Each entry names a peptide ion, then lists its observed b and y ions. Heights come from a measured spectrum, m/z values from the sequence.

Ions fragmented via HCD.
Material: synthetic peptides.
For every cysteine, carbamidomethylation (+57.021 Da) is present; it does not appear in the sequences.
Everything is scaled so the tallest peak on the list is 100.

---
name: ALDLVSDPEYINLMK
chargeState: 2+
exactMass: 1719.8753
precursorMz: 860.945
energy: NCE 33
mz: [147.1128,185.1284,278.1533,300.1554,391.2374,413.2395,505.2803,512.3079,618.3643,781.4277,910.4703,1007.5230,1122.5499,1209.5820,1308.6504,1421.7345,1536.7615]
abundance: [7,20,7,100,3,19,21,4,8,8,2,50,6,32,12,7,2]
annotation: ["y1","b2","y2","b3","y3","b4","y4","b5","y5","y6","y7","y8","y9","y10","y11","y12","y13"]

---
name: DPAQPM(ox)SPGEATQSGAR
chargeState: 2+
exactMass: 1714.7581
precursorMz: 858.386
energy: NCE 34
mz: [175.1190,213.0870,246.1561,284.1241,303.1775,390.2096,412.1827,487.2385,509.2354,518.2681,530.7545,604.2722,619.3158,652.7986,656.2708,690.3529,743.3029,800.8729,819.3955,876.4170,973.4697,1060.5018,1207.5372,1304.5900,1432.6486,1503.6857]
abundance: [19,46,2,80,4,7,39,13,2,4,3,1,10,32,2,23,2,1,6,12,98,58,7,100,4,2]
annotation: ["y1","b2","y2","b3","y3","y4","b4","y10++","b5","y5","y11++","y12++","y6","y13++","b6","y7","b7","y16++","y8","y9","y10","y11","y12","y13","y14","y15"]

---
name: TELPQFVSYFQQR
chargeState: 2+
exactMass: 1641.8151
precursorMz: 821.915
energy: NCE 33
mz: [175.1190,231.0975,303.1775,344.1816,431.2361,441.2344,569.2930,578.3045,650.3276,706.8697,716.3614,741.3679,815.4298,828.3999,927.4683,1074.5367,1202.5953,1299.6481,1412.7321]
abundance: [21,80,7,6,9,1,1,19,24,2,2,17,1,89,67,100,26,97,6]
annotation: ["y1","b2","y2","b3","y3","b4","b5","y4","y10++","y11++","b6","y5","b7","y6","y7","y8","y9","y10","y11"]

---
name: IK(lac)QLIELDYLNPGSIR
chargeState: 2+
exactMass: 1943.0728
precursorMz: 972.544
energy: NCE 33
mz: [175.1190,288.2030,314.2074,375.2350,432.2565,442.2660,529.3093,555.3501,643.3522,668.4341,695.3723,756.4363,797.4767,919.4996,1025.5878,1034.5265,1147.6106,1188.6511,1276.6532,1389.7373,1502.8213,1630.8799]
abundance: [15,4,61,3,3,77,56,33,30,6,1,17,6,53,1,50,53,2,100,62,40,29]
annotation: ["y1","y2","b2","y3","y4","b3","y5","b4","y6","b5","y12++","y7","b6","y8","b8","y9","y10","b9","y11","y12","y13","y14"]

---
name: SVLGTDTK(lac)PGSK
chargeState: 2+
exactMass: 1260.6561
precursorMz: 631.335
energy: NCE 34
mz: [147.1128,187.1077,234.1448,291.1663,300.1918,357.2133,388.2191,453.2324,481.7431,588.3351,689.3828,804.4098,905.4575,962.4789,1075.5630]
abundance: [11,39,3,11,4,2,100,1,1,7,13,14,14,53,22]
annotation: ["y1","b2","y2","y3","b3","b4","y4","y8++","y9++","y5","y6","y7","y8","y9","y10"]

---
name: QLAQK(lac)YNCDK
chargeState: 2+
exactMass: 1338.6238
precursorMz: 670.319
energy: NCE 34
mz: [147.1128,242.1499,262.1397,313.1870,441.2456,1098.4884]
abundance: [79,90,60,100,18,16]
annotation: ["y1","b2","y2","b3","b4","y8"]